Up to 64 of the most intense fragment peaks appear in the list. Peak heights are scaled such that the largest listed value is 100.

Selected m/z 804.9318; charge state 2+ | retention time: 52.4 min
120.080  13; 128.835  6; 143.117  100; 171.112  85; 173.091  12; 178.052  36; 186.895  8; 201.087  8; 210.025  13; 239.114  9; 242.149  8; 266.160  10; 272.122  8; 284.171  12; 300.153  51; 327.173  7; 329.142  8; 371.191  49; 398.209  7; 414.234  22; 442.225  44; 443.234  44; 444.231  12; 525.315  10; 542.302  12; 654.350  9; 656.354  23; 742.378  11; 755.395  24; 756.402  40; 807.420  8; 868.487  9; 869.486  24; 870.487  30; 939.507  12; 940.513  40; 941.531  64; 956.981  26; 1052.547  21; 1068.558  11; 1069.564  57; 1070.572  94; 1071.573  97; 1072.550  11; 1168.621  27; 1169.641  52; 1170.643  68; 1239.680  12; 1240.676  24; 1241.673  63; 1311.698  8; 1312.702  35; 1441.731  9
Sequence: GIEAAVEAITEQLHK - 99%
Elemental formula: C70H117N19O24; Calculated monoisotopic mass: 1607.8519 Da; Explained intensity: 31%; Species: Amycolatopsis mediterranei
Annotation: 143.117 a2 | 171.112 b2 | 242.149 int. AAV | 266.160 y2-H2O | 272.122 int. EAA | 284.171 y2 | 300.153 b3 | 371.191 b4 | 414.234 a5 | 442.225 b5 | 525.315 y4 | 654.350 y5 | 755.395 y6 | 868.487 y7 | 939.507 y8 | 1068.558 y9

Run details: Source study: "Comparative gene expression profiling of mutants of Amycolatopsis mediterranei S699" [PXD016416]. Sample from Amycolatopsis mediterranei S699. The sample: material: cells. Protease: trypsin. Instrument | Q Exactive.